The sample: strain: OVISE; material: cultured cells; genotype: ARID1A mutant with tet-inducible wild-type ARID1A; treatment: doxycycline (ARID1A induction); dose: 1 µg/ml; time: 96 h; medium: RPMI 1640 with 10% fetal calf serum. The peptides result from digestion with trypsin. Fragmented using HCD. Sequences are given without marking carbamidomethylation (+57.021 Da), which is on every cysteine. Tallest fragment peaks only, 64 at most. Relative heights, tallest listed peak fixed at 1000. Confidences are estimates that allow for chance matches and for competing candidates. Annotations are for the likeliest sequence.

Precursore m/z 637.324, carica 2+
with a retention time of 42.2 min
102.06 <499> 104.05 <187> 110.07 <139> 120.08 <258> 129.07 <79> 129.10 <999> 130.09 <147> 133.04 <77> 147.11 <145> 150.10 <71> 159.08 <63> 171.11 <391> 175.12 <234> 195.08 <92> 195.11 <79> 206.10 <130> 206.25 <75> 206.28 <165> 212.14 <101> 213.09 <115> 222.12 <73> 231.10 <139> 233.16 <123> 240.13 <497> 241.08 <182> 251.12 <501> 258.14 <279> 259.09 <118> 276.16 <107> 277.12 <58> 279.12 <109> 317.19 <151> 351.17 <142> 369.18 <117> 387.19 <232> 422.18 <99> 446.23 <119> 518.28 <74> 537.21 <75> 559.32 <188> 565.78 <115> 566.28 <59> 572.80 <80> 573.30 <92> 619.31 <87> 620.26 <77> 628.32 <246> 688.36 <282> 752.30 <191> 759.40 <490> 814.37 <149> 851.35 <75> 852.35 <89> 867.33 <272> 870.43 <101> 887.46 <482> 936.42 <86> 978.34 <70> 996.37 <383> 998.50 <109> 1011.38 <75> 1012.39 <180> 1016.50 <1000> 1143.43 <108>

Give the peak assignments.
175.12: y1, 317.19: y3, 446.23: y4, 559.32: y5, 688.36: y6, 759.40: y7, 887.46: y8, 1016.50: y9, 572.80: y10++, 258.14: b2, 387.19: b3, 870.43: y8-NH3, 998.50: y9-H2O, 240.13: b2-H2O, 369.18: b3-H2O, 102.06: a1, 628.32: p-H2O++, 573.30: y10++ 13C

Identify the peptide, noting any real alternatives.
[Acetyl]-SKEQAELEAAR - 99%

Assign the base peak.
The ion observed at m/z 1016.50 is y9. It represents the last 9 residues (EQAELEAAR), charge 1+.

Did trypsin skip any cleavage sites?
1, located after K2.

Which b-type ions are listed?
b2 and b3.

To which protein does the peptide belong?
Plectin (PLEC, Q15149), residues 2098 to 2108.